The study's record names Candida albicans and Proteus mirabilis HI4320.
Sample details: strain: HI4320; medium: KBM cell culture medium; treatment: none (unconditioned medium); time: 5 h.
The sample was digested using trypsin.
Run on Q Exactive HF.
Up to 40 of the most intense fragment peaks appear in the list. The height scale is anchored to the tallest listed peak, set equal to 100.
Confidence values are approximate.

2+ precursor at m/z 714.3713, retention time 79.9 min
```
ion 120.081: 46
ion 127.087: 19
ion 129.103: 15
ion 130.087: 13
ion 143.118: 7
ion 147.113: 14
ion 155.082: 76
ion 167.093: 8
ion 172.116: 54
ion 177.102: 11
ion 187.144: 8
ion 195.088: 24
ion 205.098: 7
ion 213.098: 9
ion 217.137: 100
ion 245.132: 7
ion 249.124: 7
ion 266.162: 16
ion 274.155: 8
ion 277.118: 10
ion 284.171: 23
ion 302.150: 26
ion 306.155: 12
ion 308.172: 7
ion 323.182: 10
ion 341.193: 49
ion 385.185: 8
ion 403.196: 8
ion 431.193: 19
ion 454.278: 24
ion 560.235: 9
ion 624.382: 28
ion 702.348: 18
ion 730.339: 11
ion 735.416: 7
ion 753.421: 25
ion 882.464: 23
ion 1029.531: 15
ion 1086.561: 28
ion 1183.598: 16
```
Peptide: MIPGFEEGLIGHK [99%]
Modified residues: none | Precursor mass error: +0.1 ppm | Bonds covered: 10 of 12 | Protein: Trigger factor (tig, B4EU52) | Location: 194-206 | Order not shown by the fragments: M1-I2, G8-L9
Peak identities:
ion	m/z
y1	147.113
y2	284.171
y3	341.193
y4	454.278
y6	624.382
y7	753.421
y8	882.464
y9	1029.531
y10	1086.561
y11	1183.598
b2	245.132
y1-18	129.103
y1-17	130.087
y2-18	266.162
y3-18	323.182
y7-18	735.416
a2	217.137
internal-PG-28	127.087
internal-PG	155.082
internal-GH-28	167.093
internal-GF-28	177.102
internal-GH	195.088
internal-GF	205.098
internal-FE-28	249.124
internal-FE	277.118
internal-PGF	302.150
internal-IGH	308.172
internal-PGFE	431.193
internal-PGFEE	560.235
F immonium	120.081